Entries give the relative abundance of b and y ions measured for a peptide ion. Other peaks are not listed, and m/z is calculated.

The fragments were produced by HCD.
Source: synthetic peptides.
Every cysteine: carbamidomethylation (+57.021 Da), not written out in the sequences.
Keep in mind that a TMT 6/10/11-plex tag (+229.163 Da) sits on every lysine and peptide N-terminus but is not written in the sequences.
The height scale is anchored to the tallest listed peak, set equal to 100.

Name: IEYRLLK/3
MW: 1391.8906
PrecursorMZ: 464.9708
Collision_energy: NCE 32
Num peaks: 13
245.184 2 y2++
343.254 8 b1
376.276 29 y1
379.776 2 y4++
396.234 15 b4++
452.776 4 b5++
461.308 100 y5++
472.297 55 b2
489.360 19 y2
509.318 4 b6++
525.829 6 y6++
602.444 16 y3
635.360 6 b3

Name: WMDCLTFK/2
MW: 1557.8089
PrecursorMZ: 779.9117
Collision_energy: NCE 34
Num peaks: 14
376.276 46 y1
416.250 59 b1
523.344 34 y2
547.290 23 b2
624.392 36 y3
662.317 100 b3
737.476 15 y4
822.348 19 b4
897.507 62 y5
935.432 15 b5
1012.534 19 y6
1036.479 14 b6
1143.574 26 y7
1183.548 7 b7

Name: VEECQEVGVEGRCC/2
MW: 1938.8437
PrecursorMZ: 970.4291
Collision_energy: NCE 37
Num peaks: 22
179.048 11 y1
329.239 78 b1
339.079 51 y2
458.281 66 b2
552.202 100 y4
587.324 38 b3
681.244 23 y5
747.354 27 b4
801.393 44 b12++
837.334 48 y7
875.413 36 b5
881.409 15 b13++
936.403 46 y8
1004.456 78 b6
1065.445 16 y9
1103.524 27 b7
1160.546 37 b8
1193.504 16 y10
1259.614 18 b9
1353.534 17 y11
1388.656 19 b10
1482.577 16 y12